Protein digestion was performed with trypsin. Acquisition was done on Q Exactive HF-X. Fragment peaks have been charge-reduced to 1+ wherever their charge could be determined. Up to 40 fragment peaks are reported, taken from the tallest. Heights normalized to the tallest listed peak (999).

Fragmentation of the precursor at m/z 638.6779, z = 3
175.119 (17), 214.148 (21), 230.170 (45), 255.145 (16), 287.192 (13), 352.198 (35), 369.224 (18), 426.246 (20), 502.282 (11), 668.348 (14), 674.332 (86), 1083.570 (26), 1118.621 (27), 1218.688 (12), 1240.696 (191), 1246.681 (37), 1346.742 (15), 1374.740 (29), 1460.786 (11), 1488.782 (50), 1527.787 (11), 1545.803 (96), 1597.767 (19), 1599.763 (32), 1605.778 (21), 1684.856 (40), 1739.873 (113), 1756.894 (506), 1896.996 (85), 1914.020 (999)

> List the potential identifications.
(tmt)-GSQGDSK(tmt)QQNGPPR
Confidence: 99%
Close rivals: none found

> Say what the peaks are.
175.12 -> y1, 369.22 -> y3, 426.25 -> y4, 668.35 -> y6, 1240.70 -> y9, 287.19 -> b1, 502.28 -> b3, 674.33 -> b5, 1118.62 -> b7, 1246.68 -> b8, 1374.74 -> b9, 1488.78 -> b10, 1545.80 -> b11, 255.15 -> y2-NH3, 352.20 -> y3-NH3, 1527.79 -> b11-H2O, 1218.69 -> a8, 1346.74 -> a9, 1460.79 -> a10, 1914.02 -> precursor, 230.17 -> intact tag

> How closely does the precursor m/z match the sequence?
Calculated m/z 638.6780 implies an error of -0.1 ppm.

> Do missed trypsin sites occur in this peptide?
missed=1; after K7.

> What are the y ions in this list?
y1, y3, y4, y6 and y9.

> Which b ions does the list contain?
b1, b3, b5, b7, b8, b9, b10 and b11.